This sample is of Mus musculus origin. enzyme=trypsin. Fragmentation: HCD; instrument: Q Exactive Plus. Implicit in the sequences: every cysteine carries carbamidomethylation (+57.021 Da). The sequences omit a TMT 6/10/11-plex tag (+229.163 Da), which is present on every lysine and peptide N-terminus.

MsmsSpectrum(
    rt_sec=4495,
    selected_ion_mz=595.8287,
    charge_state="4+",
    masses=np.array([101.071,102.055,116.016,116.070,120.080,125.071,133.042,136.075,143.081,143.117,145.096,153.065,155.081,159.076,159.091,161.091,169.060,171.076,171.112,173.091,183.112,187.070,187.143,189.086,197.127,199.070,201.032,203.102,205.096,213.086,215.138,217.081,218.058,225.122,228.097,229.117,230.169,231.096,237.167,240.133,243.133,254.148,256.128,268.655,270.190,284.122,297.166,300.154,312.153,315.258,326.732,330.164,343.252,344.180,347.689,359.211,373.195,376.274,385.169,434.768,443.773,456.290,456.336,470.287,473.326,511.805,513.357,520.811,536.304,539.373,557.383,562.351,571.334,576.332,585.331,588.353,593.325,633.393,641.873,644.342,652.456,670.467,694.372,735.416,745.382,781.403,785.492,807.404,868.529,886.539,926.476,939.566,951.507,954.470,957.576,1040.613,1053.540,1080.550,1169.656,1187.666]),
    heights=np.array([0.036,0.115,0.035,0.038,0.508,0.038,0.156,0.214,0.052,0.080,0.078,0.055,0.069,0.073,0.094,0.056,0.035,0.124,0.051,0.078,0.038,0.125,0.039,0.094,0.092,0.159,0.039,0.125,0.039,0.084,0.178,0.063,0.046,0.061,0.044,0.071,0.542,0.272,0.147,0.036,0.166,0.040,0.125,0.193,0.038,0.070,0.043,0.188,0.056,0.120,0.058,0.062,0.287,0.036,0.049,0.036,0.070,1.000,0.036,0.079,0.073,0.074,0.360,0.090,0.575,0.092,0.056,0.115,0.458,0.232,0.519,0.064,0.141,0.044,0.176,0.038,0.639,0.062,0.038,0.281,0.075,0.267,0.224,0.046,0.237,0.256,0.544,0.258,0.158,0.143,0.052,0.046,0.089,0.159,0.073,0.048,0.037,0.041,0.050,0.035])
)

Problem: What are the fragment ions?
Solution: y1 376.27, y3 593.33, b5 785.49, intact tag 230.17, b3 557.38, y2 536.30, b2 456.34, b1 343.25, int. TE 231.10, b4 670.47, y5 781.40, b3-H2O 539.37, y4 694.37, y2++ 268.66, int. IEG 300.15, int. IT 215.14, int. EI 243.13, int. DT-H2O 199.07, y16-NH3++ 954.47, b6-H2O 868.53, immonium C(cam) 133.04, b6 886.54, int. TE-CO 203.10, int. EG 187.07, int. ST-H2O 171.08, a1 315.26, immonium E 102.06, int. ST 189.09, int. IT-H2O 197.13, y7 951.51, int. TE-H2O 213.09, int. GL-CO 143.12, int. TA-CO 145.10, int. TA 173.09, b4-H2O 652.46, int. TG 159.08, b7 957.58, int. LD 229.12, int. TA-H2O 155.08, int. DT 217.08, int. TLD 330.16, int. EI-H2O 225.12, int. TLD-H2O 312.15, int. ST-CO 161.09, int. GL 171.11, b9-H2O 1169.66, y4++ 347.69, b8-H2O 1040.61, b7-H2O 939.57, int. GC 218.06, y3++ 297.17, y8 1080.55, int. IT-CO 187.14, int. TEI 344.18, int. EG-H2O 169.06, b9 1187.67

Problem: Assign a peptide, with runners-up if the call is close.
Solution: IITLDTATEIEGLSTGCK
Probability correct: 99%